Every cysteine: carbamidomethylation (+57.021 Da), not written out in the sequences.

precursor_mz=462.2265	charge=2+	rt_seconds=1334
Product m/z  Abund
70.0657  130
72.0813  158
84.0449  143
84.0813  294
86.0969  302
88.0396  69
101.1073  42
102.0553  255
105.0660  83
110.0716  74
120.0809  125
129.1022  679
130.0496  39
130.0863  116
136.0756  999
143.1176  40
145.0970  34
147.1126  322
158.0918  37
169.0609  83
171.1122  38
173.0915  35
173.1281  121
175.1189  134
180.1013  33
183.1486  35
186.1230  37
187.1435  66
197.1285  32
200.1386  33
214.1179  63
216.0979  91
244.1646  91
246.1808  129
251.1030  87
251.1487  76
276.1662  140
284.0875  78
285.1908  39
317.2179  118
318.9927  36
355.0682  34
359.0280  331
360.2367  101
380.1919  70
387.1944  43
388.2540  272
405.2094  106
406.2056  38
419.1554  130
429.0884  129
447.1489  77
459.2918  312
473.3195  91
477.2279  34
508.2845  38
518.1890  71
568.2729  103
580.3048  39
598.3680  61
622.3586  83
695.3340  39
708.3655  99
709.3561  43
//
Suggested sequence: EGDYAAAVK (almost certain)
Molecular formula: C40H62N10O15; Error: -1.3 ppm; Share of listed intensity explained: 55%; Backbone bonds with an ion: 6 of 8; Source protein: Stress-induced-phosphoprotein 1 (100119701, A0A7M7G5E0); Species: Nasonia vitripennis; Residues the ladder does not order: E1-D3
Annotation: y1 = 147.1126; y2 = 246.1808; y3 = 317.2179; y4 = 388.2540; y5 = 459.2918; y6 = 622.3586; y1-H2O = 129.1022; y1-NH3 = 130.0863; b2-H2O = 169.0609; b3-H2O = 284.0875; b4-H2O = 447.1489; b5-H2O = 518.1890; a1 = 102.0553; internal-AAA = 214.1179; imm(V) = 72.0813; imm(E-H2O) = 84.0449; imm(K-NH3) = 84.0813; imm(D) = 88.0396; imm(K) = 101.1073; imm(Y) = 136.0756

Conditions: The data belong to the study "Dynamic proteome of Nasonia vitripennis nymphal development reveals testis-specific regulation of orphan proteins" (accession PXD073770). The origin of the sample is Nasonia vitripennis. The sample was digested using trypsin. Which instrument? Q Exactive HF.